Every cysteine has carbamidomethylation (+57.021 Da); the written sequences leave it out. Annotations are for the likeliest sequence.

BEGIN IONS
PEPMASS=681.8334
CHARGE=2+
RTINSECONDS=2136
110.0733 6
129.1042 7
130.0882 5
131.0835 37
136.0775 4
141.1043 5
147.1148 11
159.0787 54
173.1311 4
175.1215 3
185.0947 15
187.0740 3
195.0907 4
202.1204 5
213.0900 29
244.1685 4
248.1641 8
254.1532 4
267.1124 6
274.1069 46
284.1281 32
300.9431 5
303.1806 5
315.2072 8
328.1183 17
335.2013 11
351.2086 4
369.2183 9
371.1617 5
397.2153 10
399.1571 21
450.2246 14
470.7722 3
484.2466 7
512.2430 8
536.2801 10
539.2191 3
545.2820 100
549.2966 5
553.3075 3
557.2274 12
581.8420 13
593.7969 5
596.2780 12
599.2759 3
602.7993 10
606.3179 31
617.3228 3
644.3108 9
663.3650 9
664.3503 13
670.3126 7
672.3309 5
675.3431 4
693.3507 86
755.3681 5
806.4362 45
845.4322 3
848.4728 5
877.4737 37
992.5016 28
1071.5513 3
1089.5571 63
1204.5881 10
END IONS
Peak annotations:
- 147.11: y1
- 248.16: y2
- 450.22: y4
- 549.30: y5
- 606.32: y6
- 693.35: y7
- 806.44: y8
- 877.47: y9
- 992.50: y10
- 1089.56: y11
- 545.28: y11²⁺
- 1204.59: y12
- 602.80: y12²⁺
- 159.08: b2
- 274.11: b3
- 371.16: b4
- 557.23: b6
- 670.31: b7
- 129.10: y1-H2O
- 130.09: y1-NH3
- 675.34: y7-H2O
- 1071.55: y11-H2O
- 536.28: y11-H2O²⁺
- 593.80: y12-H2O²⁺
- 539.22: b6-H2O
- 131.08: a2
- 185.09: int(DP-CO)
- 187.07: int(AD)
- 213.09: int(DP)
- 284.13: int(ADP)
- 328.12: int(DPD)
- 397.22: int(PDAL)
- 399.16: int(ADPD)
- 484.25: int(PDALS)
Best hit: SADPDALSGVDSTK - 99%
Modifications: none | Chemical formula: C55H91N15O25 | Error: +15.5 ppm | Explained intensity: 81% | Organism: Carnobacterium maltaromaticum | Observed mass: 1361.652 Da | Order not fixed by the main ion series: S1-A2, D11-S12

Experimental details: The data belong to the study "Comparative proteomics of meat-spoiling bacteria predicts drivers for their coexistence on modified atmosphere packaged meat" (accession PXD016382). Experimental condition: material: bacterial cells; medium: meat simulation medium; time: exponential growth phase. The protease used was trypsin. Instrument = Q Exactive HF-X; fragmentation = HCD.